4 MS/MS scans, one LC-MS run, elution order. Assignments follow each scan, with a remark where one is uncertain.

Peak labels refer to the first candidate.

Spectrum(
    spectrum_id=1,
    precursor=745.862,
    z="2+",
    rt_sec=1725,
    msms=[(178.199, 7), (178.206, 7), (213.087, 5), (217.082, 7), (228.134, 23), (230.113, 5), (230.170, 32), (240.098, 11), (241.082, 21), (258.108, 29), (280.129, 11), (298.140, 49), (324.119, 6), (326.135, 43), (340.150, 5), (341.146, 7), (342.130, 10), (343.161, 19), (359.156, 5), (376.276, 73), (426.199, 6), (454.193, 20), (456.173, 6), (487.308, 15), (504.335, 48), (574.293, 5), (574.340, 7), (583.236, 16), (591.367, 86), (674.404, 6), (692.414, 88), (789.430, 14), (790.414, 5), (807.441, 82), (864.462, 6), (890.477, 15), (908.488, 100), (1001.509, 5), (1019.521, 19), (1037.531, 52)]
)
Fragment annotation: none made
Putative IDs: none found
Neutral mass: 1489.709 Da

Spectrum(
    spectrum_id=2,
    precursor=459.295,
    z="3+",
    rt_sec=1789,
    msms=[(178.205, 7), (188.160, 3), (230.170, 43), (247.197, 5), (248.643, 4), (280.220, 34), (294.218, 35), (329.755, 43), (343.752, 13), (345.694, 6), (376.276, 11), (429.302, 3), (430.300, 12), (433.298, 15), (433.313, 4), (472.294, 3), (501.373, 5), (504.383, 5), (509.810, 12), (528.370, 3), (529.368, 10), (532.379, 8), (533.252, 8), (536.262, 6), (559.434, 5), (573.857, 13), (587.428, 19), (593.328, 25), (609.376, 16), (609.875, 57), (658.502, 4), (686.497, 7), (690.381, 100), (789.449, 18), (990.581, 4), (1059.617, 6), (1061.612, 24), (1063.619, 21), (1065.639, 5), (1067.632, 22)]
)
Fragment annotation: none made
Putative IDs: unknown
Neutral mass: 1374.863 Da

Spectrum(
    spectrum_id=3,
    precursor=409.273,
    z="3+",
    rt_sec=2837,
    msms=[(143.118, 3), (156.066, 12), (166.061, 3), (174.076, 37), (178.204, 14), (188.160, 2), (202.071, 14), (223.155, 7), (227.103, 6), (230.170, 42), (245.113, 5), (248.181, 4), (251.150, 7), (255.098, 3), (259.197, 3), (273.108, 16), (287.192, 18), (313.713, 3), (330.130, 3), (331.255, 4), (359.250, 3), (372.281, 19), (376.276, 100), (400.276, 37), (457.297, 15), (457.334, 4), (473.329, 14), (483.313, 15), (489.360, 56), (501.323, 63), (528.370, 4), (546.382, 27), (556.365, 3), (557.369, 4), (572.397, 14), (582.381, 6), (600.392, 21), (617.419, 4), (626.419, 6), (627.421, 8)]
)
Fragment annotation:
- 376.28: y1 +K(tmt)
- 489.36: y2 +L
- 626.42: y3 +H
- 313.71: y3^2
- 287.19: b1 +(tmt)-G
- 400.28: b2 +L
- 501.32: b3 +T
- 600.39: b4 +V
- 359.25: y1-NH3
- 483.31: b3-H2O
- 582.38: b4-H2O
- 259.20: a1
- 372.28: a2
- 473.33: a3
- 572.40: a4
- 223.16: HL-CO internal
- 251.15: HL internal
- 230.17: whole tag
Putative IDs:
* (tmt)-GLTVHLK(tmt) [very likely, 85%]
Formula: C51[13C]8H102N12[15N]2O13
Calculated mass: 1224.7960 Da
Backbone bonds with an ion: 6 of 6
Neutral mass: 1224.797 Da

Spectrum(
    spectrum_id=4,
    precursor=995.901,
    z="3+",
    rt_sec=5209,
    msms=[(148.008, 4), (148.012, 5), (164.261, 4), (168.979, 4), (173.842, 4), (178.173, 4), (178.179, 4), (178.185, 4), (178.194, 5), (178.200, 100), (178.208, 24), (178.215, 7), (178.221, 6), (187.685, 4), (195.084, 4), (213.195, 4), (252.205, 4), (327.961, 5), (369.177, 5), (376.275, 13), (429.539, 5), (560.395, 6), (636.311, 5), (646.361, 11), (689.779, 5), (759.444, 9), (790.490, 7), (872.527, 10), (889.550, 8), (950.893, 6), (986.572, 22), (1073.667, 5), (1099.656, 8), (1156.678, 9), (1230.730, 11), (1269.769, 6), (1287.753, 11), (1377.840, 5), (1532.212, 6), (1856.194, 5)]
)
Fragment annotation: none made
Putative IDs: no confident match
Neutral mass: 2984.681 Da

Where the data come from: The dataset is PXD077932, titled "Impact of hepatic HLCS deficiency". Sampled organism(s): Mus musculus. Experimental condition: run type: fraction series; material: liver; genotype: Hlcs floxed; time: 24 h fasted; tmt mix: eGFP-injected control and iCre-injected Hlcs liver knockout; fraction: 12. The digest was prepared with trypsin. The instrument in this experiment was Orbitrap Fusion Lumos; ions were fragmented by HCD.